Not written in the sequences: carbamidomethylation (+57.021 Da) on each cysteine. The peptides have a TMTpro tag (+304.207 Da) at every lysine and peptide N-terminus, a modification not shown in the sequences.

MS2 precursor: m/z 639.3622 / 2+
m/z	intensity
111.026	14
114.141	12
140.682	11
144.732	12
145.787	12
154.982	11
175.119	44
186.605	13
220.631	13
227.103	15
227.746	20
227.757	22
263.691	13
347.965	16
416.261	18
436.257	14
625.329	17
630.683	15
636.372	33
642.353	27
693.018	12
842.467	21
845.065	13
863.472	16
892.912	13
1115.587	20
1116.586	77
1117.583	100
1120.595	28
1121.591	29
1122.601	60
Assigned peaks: 175.12 = y1; 636.37 = b3; 642.35 = y5; 842.47 = y7; 416.26 = y3; 625.33 = y5-NH3; 436.26 = b1
Peptide: MTVPEIQR (95%)
Modifications: only the fixed ones
Molecular formula: C49[13C]7H97N13[15N]2O16S
Precursor error: -2.8 ppm
Share of listed intensity explained: 24%
Backbone bonds with an ion: 4 of 7
Protein match: ATP-dependent RNA helicase DHX33 (DHX33, Q9H6R0)
Location: 429-436
Observed mass: 1276.710 Da

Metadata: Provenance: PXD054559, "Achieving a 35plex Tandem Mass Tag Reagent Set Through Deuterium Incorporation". The analysed material came from Homo sapiens. Experimental condition: material: cells. Proteolysis: trypsin. These are HCD spectra.